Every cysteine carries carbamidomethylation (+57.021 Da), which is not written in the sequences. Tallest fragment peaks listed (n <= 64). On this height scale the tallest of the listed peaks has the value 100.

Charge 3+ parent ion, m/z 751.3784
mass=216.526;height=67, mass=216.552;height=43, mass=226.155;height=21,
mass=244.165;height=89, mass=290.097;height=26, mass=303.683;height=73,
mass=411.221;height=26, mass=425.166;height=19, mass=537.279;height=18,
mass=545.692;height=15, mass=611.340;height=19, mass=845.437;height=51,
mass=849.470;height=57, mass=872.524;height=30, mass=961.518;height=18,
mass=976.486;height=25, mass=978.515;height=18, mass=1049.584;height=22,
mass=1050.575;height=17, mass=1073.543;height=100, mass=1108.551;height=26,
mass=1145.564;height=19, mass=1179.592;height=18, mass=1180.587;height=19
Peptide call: SKSGHPGVVMGAAPMAYSLYTK - 90%
Chemical formula: C100H158N26O29S2
Precursor error: +0.2 ppm
Explained intensity: 43%
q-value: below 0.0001
From protein: Transketolase (tkt, A0AAX1K0X2)
Protein positions: 20-41
Protein's organism: Streptococcus mutans
Precursor neutral mass: 2251.113 Da
What each peak is: y3 at 411.22, y9²⁺ at 537.28, y5 at 611.34, y7 at 845.44, b9 at 849.47, y8 at 976.49, y9 at 1073.54, b12 at 1108.55, b13 at 1179.59, b13 isotope at 1180.59

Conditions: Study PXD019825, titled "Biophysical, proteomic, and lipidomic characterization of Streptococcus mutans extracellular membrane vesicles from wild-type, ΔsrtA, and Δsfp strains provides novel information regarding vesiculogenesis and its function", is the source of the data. Material from Streptococcus mutans serotype C was analysed. Experimental condition: material: cytoplasmic membrane; medium: Terleckyj defined medium; genotype: wild type. The proteins had been digested by trypsin. The measurements were made on Q Exactive HF.